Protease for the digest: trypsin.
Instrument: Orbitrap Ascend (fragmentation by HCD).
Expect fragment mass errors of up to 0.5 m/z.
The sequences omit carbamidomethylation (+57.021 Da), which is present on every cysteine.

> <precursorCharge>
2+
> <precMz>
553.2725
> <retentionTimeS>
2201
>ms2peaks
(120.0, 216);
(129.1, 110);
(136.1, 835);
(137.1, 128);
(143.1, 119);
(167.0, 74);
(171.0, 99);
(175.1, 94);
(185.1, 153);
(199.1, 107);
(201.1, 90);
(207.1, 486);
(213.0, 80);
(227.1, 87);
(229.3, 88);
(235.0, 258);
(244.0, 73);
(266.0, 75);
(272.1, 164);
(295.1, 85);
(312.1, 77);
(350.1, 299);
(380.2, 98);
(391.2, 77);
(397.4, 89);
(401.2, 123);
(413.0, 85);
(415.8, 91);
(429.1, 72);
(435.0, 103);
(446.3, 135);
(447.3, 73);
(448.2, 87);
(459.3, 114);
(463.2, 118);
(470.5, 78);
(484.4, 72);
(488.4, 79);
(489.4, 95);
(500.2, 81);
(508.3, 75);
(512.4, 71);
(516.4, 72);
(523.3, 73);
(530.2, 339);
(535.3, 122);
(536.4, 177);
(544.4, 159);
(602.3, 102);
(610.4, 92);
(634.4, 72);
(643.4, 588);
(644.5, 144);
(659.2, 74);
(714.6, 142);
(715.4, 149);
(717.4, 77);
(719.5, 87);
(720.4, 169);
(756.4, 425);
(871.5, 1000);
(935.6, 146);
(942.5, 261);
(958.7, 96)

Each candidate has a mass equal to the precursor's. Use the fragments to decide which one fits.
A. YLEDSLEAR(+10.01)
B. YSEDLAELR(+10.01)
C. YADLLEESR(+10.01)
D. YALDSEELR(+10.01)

Choice C, YADLLEESR(+10.01). Counting the matched b and y ions gives 2 for A, 3 for B, 12 for C and 6 for D.

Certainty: secure
Marked peaks:
* 167.0 = y1-H2O
* 185.1 = y1
* 207.1 = a2
* 235.0 = b2
* 272.1 = y2
* 350.1 = b3
* 401.2 = y3
* 463.2 = b4
* 512.4 = y4-H2O
* 530.2 = y4
* 544.4 = precursor-H2O++
* 643.4 = y5
* 644.5 = y5 iso1
* 756.4 = y6
* 871.5 = y7
* 942.5 = y8